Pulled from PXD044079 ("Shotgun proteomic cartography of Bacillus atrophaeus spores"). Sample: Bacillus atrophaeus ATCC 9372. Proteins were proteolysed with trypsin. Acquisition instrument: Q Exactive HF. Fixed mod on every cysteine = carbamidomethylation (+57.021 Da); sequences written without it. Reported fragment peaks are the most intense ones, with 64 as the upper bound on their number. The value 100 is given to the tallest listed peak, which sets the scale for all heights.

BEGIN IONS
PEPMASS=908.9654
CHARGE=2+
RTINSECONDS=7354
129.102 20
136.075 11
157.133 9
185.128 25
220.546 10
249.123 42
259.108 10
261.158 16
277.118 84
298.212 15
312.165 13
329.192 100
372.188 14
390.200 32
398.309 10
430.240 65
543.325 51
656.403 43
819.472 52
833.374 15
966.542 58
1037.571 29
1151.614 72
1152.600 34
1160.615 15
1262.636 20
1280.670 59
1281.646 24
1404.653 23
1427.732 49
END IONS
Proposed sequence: EFLFENAFYILTPGR (very high, 99%)
Molecular formula: C88H125N19O23 | Mass error: -1.8 ppm | Share of listed intensity explained: 82% | Taxon: Bacillus atrophaeus | Measured neutral mass: 1815.916 Da
Ion assignments: 329.19: y3 | 277.12: b2 | 1151.61: y10 | 430.24: y4 | 1280.67: y11 | 966.54: y8 | 819.47: y7 | 543.33: y5 | 1427.73: y12 | 656.40: y6 | 249.12: a2 | 390.20: b3 | 1037.57: y9 | 1262.64: y11-H2O | 261.16: internal-FL | 833.37: b7-H2O | 372.19: b3-H2O | 312.17: y3-NH3 | 136.08: imm Y | 259.11: b2-H2O